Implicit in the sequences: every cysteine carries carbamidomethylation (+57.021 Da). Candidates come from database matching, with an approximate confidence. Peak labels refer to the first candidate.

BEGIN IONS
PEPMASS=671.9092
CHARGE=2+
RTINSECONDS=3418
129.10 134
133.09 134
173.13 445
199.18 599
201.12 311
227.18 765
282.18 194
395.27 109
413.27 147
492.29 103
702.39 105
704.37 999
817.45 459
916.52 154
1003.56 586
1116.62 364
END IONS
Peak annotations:
  492.29 y4
  704.37 y6 +PD
  817.45 y7 +L
  916.52 y8 +V
  1003.56 y9 +S
  1116.62 y10 +L
  227.18 b2 +LL
  199.18 a2
  173.13 int LS-CO
  201.12 int LS
  413.27 int LLSV
Rank 1: LLLSVLPDFVAR
ID confidence: very high
Modifications: none | Molecular formula: C64H107N15O16 | Calculated mass: 1341.8020 Da | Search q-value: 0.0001 | Protein: adenylate cyclase (NEZAVI_LOCUS11546, A0A9P0HIT7) | Location: 94-105 | Observed mass: 1341.804 Da | Residues whose order the peaks leave open: P7-D8, F9-R12

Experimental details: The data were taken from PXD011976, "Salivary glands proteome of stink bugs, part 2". Sample: Nezara viridula. Conditions of this sample: material: salivary glands; sex and stage: mature female; extract: soluble protein extract, trypsin digest. Protein digestion was performed with trypsin. The experiment used Q Exactive Plus as its mass spectrometer.